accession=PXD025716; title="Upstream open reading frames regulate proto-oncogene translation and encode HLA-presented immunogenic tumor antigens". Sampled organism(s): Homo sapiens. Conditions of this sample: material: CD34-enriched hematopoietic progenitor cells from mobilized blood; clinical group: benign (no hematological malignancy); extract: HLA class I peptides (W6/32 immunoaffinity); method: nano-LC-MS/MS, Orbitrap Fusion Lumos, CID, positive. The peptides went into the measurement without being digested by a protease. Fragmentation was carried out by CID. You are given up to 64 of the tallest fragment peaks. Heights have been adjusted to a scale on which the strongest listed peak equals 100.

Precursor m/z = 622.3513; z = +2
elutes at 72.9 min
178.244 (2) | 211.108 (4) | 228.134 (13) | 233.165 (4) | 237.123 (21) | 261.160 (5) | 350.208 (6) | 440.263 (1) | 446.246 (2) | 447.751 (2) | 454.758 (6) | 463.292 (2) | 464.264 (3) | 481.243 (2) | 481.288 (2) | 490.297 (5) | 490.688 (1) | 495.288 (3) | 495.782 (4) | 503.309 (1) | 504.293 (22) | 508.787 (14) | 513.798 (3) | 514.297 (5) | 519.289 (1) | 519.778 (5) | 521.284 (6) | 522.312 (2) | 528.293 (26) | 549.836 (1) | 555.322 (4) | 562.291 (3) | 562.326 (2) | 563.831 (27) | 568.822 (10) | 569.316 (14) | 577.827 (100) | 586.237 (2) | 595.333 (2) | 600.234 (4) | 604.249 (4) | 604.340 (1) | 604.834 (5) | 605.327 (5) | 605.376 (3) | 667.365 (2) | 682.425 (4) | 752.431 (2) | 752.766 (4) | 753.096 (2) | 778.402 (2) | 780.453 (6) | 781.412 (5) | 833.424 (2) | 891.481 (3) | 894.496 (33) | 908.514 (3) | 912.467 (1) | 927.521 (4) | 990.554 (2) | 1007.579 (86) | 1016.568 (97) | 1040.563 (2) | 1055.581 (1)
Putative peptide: VQPRNWLLFA
Est. probability: 0.99
Next best: n/a
PTMs: none
Formula: C60H90N16O13
Monoisotopic mass: 1242.6873 Da
Error: +0.6 ppm
Matched intensity: 74%
Bonds covered: 7 of 9
Organism: Homo sapiens
Observed mass: 1242.688 Da
Identified fragments: 237.123 = y2; 350.208 = y3; 463.292 = y4; 1016.568 = y8; 508.787 = y8 2+; 228.134 = b2; 481.288 = b4; 595.333 = b5; 781.412 = b6; 894.496 = b7; 447.751 = b7 2+; 1007.579 = b8; 504.293 = b8 2+; 577.827 = b9 2+; 211.108 = b2-NH3; 464.264 = b4-NH3; 990.554 = b8-NH3; 495.288 = b8-H2O 2+; 495.782 = b8-NH3 2+; 568.822 = b9-H2O 2+; 569.316 = b9-NH3 2+; 233.165 = internal-LF-CO; 261.160 = internal-LF; 667.365 = internal-PRNWL; 780.453 = internal-PRNWLL